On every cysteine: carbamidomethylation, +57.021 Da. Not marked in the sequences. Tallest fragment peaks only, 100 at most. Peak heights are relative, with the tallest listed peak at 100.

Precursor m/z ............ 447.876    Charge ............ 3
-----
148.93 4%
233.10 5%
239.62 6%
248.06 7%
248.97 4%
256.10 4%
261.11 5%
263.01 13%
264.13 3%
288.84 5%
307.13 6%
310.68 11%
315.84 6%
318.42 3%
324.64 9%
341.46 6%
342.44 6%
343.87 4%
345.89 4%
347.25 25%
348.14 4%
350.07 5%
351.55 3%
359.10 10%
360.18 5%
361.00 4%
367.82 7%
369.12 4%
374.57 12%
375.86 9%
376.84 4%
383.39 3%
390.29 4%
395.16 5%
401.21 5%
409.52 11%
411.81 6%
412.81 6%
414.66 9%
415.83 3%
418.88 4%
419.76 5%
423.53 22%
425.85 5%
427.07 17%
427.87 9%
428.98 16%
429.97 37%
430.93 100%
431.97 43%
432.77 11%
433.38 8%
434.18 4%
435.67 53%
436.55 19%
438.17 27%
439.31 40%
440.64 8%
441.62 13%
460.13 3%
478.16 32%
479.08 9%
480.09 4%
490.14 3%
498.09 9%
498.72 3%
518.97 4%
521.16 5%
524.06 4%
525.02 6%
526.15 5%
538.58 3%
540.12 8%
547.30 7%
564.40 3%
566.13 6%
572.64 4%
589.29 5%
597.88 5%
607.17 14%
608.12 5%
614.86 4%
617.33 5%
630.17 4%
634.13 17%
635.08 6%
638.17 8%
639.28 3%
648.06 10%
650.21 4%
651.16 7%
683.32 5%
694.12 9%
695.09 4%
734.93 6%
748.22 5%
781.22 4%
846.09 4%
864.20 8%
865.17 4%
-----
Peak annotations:
| m/z | ion |
|---|---|
| 248.06 | y2 +TK |
| 347.25 | y3 +V |
| 478.16 | y4 +M |
| 607.17 | y5 +E |
| 694.12 | y6 +S |
| 540.12 | y9^2+ +HFT |
| 409.52 | y10^3+ +F |
| 263.01 | b2 +DF |
| 648.06 | b5 +HFT |
| 324.64 | b5^2+ |
| 864.20 | b7 +SE |
| 498.09 | b8^2+ +M |
| 359.10 | b6-H2O^2+ |
| 479.08 | y4 isotope |
| 608.12 | y5 isotope |
| 695.09 | y6 isotope |
| 865.17 | b7 isotope |
Best candidate: DFHFTSEMVTK [0.99]
Modifications: none
Calculated mass: 1340.6071 Da
Matched intensity: 19%
Backbone bonds with an ion: 7 of 10
Protein's organism: Ceratopteris richardii
Residues whose order the peaks leave open: H3-T5, T10-K11

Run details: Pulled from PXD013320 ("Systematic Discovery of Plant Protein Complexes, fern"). Sample organism: Ceratopteris richardii. The sample was digested using trypsin. Analysis was carried out on Orbitrap Fusion. Fragment tolerance: 0.5 m/z.